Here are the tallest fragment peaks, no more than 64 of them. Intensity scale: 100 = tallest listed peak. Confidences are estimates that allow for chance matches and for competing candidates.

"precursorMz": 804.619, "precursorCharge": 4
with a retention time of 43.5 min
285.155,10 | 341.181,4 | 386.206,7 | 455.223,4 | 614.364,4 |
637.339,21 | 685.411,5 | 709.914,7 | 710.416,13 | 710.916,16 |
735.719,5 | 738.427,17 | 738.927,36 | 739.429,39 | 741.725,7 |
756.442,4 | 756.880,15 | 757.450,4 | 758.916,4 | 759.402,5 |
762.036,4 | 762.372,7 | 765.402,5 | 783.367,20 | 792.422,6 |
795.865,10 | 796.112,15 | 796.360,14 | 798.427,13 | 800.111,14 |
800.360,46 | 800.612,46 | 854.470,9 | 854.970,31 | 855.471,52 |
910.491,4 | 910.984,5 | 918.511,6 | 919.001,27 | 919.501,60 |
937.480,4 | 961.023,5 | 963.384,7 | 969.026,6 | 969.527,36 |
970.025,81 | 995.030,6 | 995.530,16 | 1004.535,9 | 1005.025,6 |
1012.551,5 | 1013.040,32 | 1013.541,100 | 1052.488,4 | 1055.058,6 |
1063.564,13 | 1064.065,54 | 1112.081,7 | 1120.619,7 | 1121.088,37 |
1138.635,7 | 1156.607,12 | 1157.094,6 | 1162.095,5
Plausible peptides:
#1 QGEDNSHTQDTEDLEKDTREELPVNTSK [tentative]
Neutral mass: 3214.447 Da
Fragment assignments:
* 800.612 = precursor-NH3^4+i
* 800.360 = precursor-NH3^4
* 637.339 = y11^2
* 800.111 = precursor-H2O^4
* 963.384 = b17-NH3^2
* 758.916 = y13^2
* 937.480 = y16^2

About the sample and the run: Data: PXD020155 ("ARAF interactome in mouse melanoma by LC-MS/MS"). Sample source (organism): Mus musculus. The sample: strain: NRAS-mutated mouse melanoma cells; material: cultured melanoma cells; medium: HAM F-12 with 10% fetal bovine serum; extract: anti-ARAF immunoprecipitation, on-bead tryptic digest. The digesting enzyme was trypsin. Instrument used: Q Exactive HF-X. Fragmentation used: HCD.